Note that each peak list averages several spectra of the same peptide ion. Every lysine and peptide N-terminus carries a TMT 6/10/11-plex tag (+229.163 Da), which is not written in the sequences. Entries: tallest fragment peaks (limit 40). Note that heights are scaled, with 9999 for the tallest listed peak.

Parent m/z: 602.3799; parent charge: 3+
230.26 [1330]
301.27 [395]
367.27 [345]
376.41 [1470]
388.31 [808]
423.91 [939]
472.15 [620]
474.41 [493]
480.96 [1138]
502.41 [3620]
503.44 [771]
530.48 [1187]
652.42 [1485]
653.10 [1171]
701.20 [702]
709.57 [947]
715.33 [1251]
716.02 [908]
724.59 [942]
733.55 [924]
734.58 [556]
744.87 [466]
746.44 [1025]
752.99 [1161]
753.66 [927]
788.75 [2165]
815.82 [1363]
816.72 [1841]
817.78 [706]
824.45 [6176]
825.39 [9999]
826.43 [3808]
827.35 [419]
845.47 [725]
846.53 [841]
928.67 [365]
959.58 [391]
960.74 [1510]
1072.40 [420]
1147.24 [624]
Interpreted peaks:
376.41  y1 +K
733.55  y2 +K
367.27  y2^2
846.53  y3 +L
960.74  y4 +N
530.48  y5^2 +V
652.42  y7^2 +PF
709.57  y8^2 +N
752.99  y9^2 +S
301.27  b1 +A
388.31  b2 +S
746.44  b5 +NPF
845.47  b6 +V
959.58  b7 +N
715.33  b9^2 +LK
474.41  a3
502.41  b3 or y9^3
734.58  y2 13C
ID: ASNPFVNLKK
Match confidence: 99%
Theoretical neutral mass: 1804.1179 Da; Protein: Probable UDP-arabinopyranose mutase 1 (UPTG, P80607); Residues: 276-285; Taxon: Zea mays

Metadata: The sample under study is from Zea mays. Fragmentation was done with CID. Fragments were measured at unit resolution, so match them within 0.5 m/z.